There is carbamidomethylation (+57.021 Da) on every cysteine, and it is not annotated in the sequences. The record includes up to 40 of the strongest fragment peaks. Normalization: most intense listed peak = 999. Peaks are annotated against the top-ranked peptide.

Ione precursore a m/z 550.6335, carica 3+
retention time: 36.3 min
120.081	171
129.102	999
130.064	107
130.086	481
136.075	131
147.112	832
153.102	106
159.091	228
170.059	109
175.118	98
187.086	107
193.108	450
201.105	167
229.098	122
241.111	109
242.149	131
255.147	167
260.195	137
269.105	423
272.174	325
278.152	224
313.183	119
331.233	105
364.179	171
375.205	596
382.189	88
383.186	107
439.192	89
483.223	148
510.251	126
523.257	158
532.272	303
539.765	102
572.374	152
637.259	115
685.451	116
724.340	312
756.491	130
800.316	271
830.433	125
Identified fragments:
y1 +K	147.112
y2 +I	260.195
y3 +A	331.233
y5 +LQ	572.374
y6 +L	685.451
y7 +A	756.491
b4	523.257
b6^2+ +QN	383.186
b8^2+ +EA	483.223
b9^2+ +L	539.765
y1-18	129.102
y1-17	130.086
b7-17^2+	439.192
int(LQA)	313.183
Proposed sequence: KEQHQNEALLQAIK
Estimated probability: 99%
Formula: C71H120N22O23 | Theoretical neutral mass: 1648.8897 Da | Mass error: -6.7 ppm | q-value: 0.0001 | From protein: Tetratricopeptide repeat protein 4 (Ttc4, Q8R3H9) | Location: 214-227 | Taxon: Mus musculus | Neutral mass: 1648.879 Da | Residues the ladder does not order: K1-H4, Q5-N6, L10-Q11
Likely co-fragmented peptide: HMLQVDPMK/2 at m/z 549.77, with b2 269.105, y2 278.152, y3 375.205, b3 382.189, b4 510.251, b6 724.340

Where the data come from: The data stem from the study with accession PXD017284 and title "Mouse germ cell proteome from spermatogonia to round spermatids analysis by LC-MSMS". The sample derives from Mus musculus. Recorded for this sample: material: male germ cells; fraction: fraction 2. The protease here was trypsin. Tandem mass spectra were obtained on Q Exactive HF by means of HCD fragmentation.